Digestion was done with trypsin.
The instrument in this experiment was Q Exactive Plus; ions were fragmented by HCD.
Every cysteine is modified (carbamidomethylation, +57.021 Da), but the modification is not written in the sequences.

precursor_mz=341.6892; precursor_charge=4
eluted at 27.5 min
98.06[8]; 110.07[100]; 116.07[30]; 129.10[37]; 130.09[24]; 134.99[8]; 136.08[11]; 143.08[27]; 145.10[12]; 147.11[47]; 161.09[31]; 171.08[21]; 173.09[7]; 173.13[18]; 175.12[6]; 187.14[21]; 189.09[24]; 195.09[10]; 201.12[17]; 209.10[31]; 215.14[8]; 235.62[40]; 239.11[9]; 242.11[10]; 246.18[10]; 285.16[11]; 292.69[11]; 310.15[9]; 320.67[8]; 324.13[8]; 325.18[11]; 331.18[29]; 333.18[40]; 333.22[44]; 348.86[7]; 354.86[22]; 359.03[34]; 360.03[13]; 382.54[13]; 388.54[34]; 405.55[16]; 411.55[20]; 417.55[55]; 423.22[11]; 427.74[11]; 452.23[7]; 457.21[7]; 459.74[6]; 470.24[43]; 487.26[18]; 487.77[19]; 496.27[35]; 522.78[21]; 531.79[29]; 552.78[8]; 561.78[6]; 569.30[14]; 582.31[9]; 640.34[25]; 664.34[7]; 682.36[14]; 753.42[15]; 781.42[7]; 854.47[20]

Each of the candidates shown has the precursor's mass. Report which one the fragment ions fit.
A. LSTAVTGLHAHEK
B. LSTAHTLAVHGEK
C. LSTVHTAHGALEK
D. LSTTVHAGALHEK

B, i.e. LSTAHTLAVHGEK.

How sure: confident
Peak assignments: 110.07 imm. H, 129.10 y1-H2O, 130.09 y1-NH3, 145.10 internal TA-CO, 147.11 y1, 161.09 internal ST-CO, 171.08 internal ST-H2O, 173.09 internal TA, 173.13 a2, 187.14 internal TL-CO, 189.09 internal ST, 195.09 internal HG, 201.12 b2, 209.10 internal AH, 215.14 internal TL, 235.62 y4++, 239.11 internal HT, 285.16 y5++, 310.15 internal TAH, 320.67 y6++, 324.13 internal HGE, 331.18 y9+++, 333.18 y3, 354.86 y10+++, 388.54 y11+++, 417.55 y12+++, 427.74 y8++, 452.23 y4-H2O, 470.24 y4, 487.26 y9-H2O++, 487.77 y9-H2O++ isotope, 496.27 y9++, 522.78 y10-H2O++, 531.79 y10++, 569.30 y5, 582.31 y11++, 640.34 y6, 753.42 y7, 854.47 y8